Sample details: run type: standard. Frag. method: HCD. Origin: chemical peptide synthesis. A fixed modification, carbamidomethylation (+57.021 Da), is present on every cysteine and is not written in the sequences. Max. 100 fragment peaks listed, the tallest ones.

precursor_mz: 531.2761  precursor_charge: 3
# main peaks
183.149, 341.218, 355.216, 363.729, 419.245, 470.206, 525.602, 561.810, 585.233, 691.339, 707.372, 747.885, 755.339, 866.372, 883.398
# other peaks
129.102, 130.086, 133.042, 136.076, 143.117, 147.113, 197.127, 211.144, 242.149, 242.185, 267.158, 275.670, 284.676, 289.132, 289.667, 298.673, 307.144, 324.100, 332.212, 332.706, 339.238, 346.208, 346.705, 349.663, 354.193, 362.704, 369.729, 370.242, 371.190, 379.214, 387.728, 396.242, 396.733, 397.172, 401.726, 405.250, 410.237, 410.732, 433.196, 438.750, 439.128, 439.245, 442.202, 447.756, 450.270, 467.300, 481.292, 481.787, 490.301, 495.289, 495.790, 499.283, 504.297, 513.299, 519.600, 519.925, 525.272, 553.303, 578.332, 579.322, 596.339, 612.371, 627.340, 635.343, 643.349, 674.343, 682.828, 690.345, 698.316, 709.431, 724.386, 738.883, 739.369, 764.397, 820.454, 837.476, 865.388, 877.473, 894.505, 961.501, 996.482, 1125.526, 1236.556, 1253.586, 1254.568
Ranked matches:
  PLKQELQGLDYCK: firm
PTMs: only the fixed ones
Intensity explained: 80%
Bonds covered: 12 of 12
Observed mass: 1590.806 Da
Order taken from the database: none
Annotation:
129.102	y1-H2O
130.086	y1-NH3
133.042	Imm-C(cam)
136.076	Imm-Y
147.113	y1
183.149	a2
211.144	b2
242.149	internal-LQ
242.185	internal-LK
289.132	y2-H2O
289.667	b5-H2O²⁺
298.673	b5²⁺
307.144	y2
324.100	internal-YC
339.238	b3
346.208	b6-H2O²⁺
346.705	b6-NH3²⁺
349.663	y5²⁺
355.216	b6²⁺
370.242	internal-LKQ
371.190	internal-QEL
410.237	b7-H2O²⁺
410.732	b7-NH3²⁺
419.245	b7²⁺
433.196	y7-H2O²⁺
438.750	b8-H2O²⁺
439.128	internal-DYC
439.245	b8-NH3²⁺
442.202	y7²⁺
447.756	b8²⁺
450.270	b4-NH3
467.300	b4
470.206	y3
495.289	b9-H2O²⁺
495.790	b9-H2O²⁺+i
499.283	internal-LKQE
504.297	b9²⁺
525.272	precursor-H2O³⁺
525.602	precursor-NH3³⁺
553.303	b10-NH3²⁺
561.810	b10²⁺
578.332	b5-H2O
585.233	y4
596.339	b5
643.349	b11²⁺
682.828	y11-NH3²⁺
691.339	y11²⁺
698.316	y5
709.431	b6
738.883	y12-H2O²⁺
739.369	y12-NH3²⁺
747.885	y12²⁺
755.339	y6
820.454	b7-NH3
837.476	b7
865.388	y7-H2O
866.372	y7-NH3
877.473	b8-NH3
883.398	y7
894.505	b8
996.482	y8
1125.526	y9
1236.556	y10-NH3
1253.586	y10